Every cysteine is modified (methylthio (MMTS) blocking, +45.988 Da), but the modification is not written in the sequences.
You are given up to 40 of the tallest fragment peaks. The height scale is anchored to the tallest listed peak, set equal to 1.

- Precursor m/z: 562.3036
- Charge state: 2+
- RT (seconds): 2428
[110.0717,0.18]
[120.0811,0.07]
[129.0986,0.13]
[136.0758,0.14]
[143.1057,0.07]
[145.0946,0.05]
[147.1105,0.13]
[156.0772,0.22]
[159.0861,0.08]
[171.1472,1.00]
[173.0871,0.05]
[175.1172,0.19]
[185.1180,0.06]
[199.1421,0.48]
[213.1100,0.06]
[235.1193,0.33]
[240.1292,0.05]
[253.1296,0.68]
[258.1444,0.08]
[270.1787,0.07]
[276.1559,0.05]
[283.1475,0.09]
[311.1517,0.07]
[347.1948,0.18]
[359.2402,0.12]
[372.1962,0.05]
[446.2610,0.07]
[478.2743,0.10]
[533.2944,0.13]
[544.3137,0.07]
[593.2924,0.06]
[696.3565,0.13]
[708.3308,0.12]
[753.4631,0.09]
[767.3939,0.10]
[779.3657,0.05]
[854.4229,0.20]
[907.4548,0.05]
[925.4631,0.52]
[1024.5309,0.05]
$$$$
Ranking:
1) VVASAYSVAEK (0.99)
Modifications: none | Chemical formula: C50H82N12O17 | Mass error: +0.5 ppm | Intensity explained: 53% | Bonds covered: 10 of 10
Annotated peaks:
ion	m/z
imm. Y	136.0758
y1	147.1105
a2	171.1472
b2	199.1421
y2-H2O	258.1444
b3	270.1787
y2	276.1559
y3	347.1948
y4	446.2610
y5	533.2944
y6	696.3565
y7	767.3939
y8	854.4229
y9-H2O	907.4548
y9	925.4631
y10	1024.5309

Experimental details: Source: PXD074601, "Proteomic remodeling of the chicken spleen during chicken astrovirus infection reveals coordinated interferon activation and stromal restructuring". Material from Gallus gallus was analysed. Recorded for this sample: strain: specific-pathogen-free White Leghorn; material: spleen; time: 4 days post-infection. Proteins were proteolysed with trypsin. The experiment used Q Exactive as its mass spectrometer.